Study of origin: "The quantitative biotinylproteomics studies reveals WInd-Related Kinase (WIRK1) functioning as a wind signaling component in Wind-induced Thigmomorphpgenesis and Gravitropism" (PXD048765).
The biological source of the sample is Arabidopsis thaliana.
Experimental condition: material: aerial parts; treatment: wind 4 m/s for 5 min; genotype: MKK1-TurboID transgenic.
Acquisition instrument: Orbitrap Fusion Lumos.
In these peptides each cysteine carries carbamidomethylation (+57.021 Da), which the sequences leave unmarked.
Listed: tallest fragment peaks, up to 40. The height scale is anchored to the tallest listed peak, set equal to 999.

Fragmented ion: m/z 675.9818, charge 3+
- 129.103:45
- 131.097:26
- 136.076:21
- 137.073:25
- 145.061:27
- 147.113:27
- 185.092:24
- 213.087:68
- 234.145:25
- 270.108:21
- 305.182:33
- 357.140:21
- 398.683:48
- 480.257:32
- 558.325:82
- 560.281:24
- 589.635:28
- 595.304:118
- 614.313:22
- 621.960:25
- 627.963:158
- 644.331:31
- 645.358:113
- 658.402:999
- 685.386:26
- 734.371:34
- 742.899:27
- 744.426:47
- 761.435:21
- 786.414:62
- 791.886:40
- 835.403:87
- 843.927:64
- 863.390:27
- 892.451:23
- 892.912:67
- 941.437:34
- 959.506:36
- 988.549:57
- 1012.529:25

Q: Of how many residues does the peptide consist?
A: It contains 20 residues.

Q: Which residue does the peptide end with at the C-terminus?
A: The residue is lysine (K).

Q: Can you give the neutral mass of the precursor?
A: First m/z − 1.00728, then × 3: 2024.924 Da.

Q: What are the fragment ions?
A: 627.963 y18(3+), 645.358 y7, 835.403 y16(2+), 558.325 y6, 892.912 y17(2+), 843.927 y17-H3PO4(2+), 786.414 y16-H3PO4(2+), 988.549 y10, 744.426 y8, 129.103 y1-H2O, 791.886 y15(2+), 941.437 y18(2+), 734.371 y14(2+), 305.182 y3, 145.061 b2, 742.899 y15-H3PO4(2+), 147.113 y1, 685.386 y14-H3PO4(2+), 234.145 y2, 892.451 y18-H3PO4(2+), 270.108 internal GPD, 357.140 b4

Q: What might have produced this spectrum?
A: SGPDSDGRVS[Phospho]PFVSPGVASK - 0.99